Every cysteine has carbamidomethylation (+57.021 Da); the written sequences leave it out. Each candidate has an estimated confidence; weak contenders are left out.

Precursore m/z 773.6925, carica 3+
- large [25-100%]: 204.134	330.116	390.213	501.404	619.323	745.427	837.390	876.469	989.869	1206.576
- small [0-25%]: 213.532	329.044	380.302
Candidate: KNFIEIMMDTMQSMTQWGK
Estimated probability: 0.90
Modifications: none
Elemental formula: C100H159N25O30S4
Calculated mass: 2318.0568 Da
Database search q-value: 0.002
Observed mass: 2318.056 Da
Peptide ends: one end was not made by the enzyme
Explained peaks:
204.134,y2 +GK
619.323,y5 +TQW
837.390,y7 +SM
390.213,b3 +KNF
745.427,b6 +IEI
876.469,b7 +M
1206.576,b10-17

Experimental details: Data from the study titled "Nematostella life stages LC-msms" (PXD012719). The origin of the sample is Nematostella vectensis. The protease used was trypsin. Acquired on Q Exactive. Charge deconvolution was applied to those fragments whose charge was readable.